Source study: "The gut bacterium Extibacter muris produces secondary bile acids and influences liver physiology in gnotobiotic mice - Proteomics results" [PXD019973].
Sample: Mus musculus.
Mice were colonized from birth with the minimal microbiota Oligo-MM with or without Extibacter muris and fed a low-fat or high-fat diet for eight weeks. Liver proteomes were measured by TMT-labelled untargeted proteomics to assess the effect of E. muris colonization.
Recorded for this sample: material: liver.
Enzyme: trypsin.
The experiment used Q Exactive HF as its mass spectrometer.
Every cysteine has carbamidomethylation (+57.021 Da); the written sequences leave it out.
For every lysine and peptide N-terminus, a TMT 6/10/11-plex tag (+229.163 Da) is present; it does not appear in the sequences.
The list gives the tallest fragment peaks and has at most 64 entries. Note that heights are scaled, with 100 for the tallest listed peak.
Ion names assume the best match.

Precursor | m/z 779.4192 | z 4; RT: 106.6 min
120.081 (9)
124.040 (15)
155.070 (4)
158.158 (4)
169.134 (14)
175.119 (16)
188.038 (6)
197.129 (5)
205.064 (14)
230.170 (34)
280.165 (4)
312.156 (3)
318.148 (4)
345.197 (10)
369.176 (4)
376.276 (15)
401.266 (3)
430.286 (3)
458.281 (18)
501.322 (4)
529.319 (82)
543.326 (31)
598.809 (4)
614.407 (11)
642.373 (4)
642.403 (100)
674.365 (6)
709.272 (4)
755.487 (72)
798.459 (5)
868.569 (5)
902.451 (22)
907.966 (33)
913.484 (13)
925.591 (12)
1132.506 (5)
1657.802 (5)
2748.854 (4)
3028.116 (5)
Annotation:
  175.119 y1 +R
  543.326 y5
  674.365 y6 +M
  902.451 y8 +NN
  1132.506 y10 +DD
  907.966 y14^2
  345.197 b1 +D
  458.281 b2 +L
  529.319 b3 +A
  642.403 b4 +I
  755.487 b5 +L
  868.569 b6 +L
  925.591 b7 +G
  430.286 a2
  501.322 a3
  614.407 a4
  169.134 internal PV-28
  197.129 internal PV
  205.064 internal GM[Oxidation]
  312.156 internal DPV
  318.148 internal LGM[Oxidation]
  798.459 internal PVEKD
  913.484 internal PVEKDD
  230.170 whole tag
Peptide call: DLAILLGM[Oxidation]LDPVEKDDNNMPVTAR
Reliability: very strong
Competing matches: none
Formula: C129[13C]8H230N32[15N]2O43S2 | Precursor error: -0.9 ppm | Intensity explained: 85% | Bond coverage: 13 of 23 | Protein's organism: Mus musculus